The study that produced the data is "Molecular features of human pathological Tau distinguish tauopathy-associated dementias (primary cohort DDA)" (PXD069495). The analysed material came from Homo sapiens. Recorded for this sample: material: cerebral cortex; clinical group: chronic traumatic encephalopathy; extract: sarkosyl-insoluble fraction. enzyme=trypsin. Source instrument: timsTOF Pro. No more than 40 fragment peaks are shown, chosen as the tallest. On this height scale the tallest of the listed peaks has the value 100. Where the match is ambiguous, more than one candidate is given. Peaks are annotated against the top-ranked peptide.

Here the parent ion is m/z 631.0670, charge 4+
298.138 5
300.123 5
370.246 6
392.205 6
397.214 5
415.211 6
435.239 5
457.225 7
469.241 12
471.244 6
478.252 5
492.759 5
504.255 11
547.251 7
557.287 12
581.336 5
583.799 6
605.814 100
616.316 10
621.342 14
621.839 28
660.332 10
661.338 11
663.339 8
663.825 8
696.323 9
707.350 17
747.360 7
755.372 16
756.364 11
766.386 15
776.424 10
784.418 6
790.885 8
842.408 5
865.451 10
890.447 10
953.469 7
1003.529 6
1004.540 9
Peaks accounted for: 392.205 (y6^2); 478.252 (y8^2 +TA); 557.287 (y10^2 +GT); 605.814 (y11^2 +P); 755.372 (y14^2 +PSD); 790.885 (y15^2 +A); 953.469 (y18^2 +PEV); 616.316 (b5); 842.408 (b7 +PE); 471.244 (b8^2 +V); 766.386 (y6-17); 469.241 (y8-18^2)
Potential peptides:
1) FPDQKPEVAPSDPGTTAPPREER: 90%
Formula: C109H169N31O38 | Calculated monoisotopic mass: 2520.2245 Da | Error: +5.7 ppm | Backbone bonds with an ion: 8 of 22 | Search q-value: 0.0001 | Protein match: Rabphilin-3A (RPH3A, Q9Y2J0) | Species: Homo sapiens | Stretches of unproven order: F1-K5, P6-E7, P10-D12, G14-T15, T16-A17, P18-R23